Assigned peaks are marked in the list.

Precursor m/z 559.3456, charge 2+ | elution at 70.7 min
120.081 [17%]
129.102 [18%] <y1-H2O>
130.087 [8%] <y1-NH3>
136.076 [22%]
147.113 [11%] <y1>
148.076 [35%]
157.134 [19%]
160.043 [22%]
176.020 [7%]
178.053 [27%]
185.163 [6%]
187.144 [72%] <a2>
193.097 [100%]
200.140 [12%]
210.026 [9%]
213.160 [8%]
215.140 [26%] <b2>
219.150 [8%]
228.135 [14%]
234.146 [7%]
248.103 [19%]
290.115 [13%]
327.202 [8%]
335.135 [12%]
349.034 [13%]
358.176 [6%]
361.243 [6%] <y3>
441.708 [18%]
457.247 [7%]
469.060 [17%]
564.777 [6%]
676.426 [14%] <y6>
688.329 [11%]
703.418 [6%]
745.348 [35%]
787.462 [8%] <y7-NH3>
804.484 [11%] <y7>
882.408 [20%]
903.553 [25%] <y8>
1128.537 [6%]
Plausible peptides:
1. TIVQTTLTLK | confident
Molecular formula: C50H92N12O16
Monoisotopic mass: 1116.6754 Da
Mass error: +1.1 ppm
Bonds covered: 5 of 9
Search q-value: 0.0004
Precursor neutral mass: 1116.677 Da

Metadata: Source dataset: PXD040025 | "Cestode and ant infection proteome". This one is from Temnothorax nylanderi. Proteolysis was carried out with trypsin. The peptide ions were fragmented by HCD; the mass spectrometer was Q Exactive HF.